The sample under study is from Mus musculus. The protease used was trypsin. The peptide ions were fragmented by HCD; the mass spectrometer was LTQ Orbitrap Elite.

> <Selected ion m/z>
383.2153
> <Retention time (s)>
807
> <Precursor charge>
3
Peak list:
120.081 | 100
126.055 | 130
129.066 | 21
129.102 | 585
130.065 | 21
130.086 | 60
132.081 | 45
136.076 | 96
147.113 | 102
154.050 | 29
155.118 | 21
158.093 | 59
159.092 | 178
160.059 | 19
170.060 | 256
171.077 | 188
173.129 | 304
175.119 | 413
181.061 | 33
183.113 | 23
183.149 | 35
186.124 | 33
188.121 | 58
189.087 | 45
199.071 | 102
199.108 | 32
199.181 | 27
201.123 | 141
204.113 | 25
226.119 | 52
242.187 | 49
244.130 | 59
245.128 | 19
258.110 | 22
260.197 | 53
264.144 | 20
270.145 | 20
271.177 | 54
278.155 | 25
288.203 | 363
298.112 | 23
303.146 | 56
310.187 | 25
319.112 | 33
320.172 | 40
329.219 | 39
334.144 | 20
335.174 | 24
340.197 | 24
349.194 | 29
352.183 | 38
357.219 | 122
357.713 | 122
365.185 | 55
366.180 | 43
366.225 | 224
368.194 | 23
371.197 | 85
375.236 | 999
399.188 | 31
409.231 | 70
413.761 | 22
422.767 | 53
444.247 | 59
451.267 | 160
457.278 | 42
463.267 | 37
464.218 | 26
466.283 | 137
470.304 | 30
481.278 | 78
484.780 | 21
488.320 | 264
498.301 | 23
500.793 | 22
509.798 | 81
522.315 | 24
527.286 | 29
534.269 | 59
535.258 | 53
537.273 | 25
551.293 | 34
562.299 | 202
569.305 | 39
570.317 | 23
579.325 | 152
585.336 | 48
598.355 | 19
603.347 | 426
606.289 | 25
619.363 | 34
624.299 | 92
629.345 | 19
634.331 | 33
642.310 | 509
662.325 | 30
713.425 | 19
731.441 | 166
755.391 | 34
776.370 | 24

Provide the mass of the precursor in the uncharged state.
Neutral mass: 1146.624 Da; formula: (m/z − 1.00728) × 3.

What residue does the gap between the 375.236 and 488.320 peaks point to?
The interval measures 113.084 and matches leucine or isoleucine (L/I), residue mass 113.084.

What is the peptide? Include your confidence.
1) ESSLKDLSIR (confidence 99%)

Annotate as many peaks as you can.
158.093 (y1-17) | 173.129 (internal SL-28) | 175.119 (y1) | 183.113 (internal SL-18) | 188.121 (y3^2) | 189.087 (a2) | 199.071 (b2-18) | 201.123 (internal SL) | 242.187 (internal LK) | 244.130 (internal KD) | 264.144 (b5-18^2) | 271.177 (y2-17) | 288.203 (y2) | 329.219 (internal SLK) | 357.713 (y6-17^2) | 366.225 (y6^2) | 375.236 (y3) | 399.188 (b4-18) | 413.761 (y7-18^2) | 422.767 (y7^2) | 444.247 (internal SLKD) | 457.278 (y8-18^2) | 466.283 (y8^2) | 488.320 (y4) | 500.793 (y9-18^2) | 509.798 (y9^2) | 527.286 (b5-18) | 585.336 (y5-18) | 603.347 (y5) | 642.310 (b6-18) | 713.425 (y6-18) | 731.441 (y6) | 755.391 (b7-18)

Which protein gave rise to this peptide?
Serine/threonine-protein kinase 33 (Stk33, Q924X7), residues 65 to 74.

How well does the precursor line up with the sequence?
The computed m/z is 383.2154; the error is therefore -0.3 ppm.

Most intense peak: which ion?
Assignment for m/z 375.236: y3, i.e. the last 3 residues (SIR), charge 1+.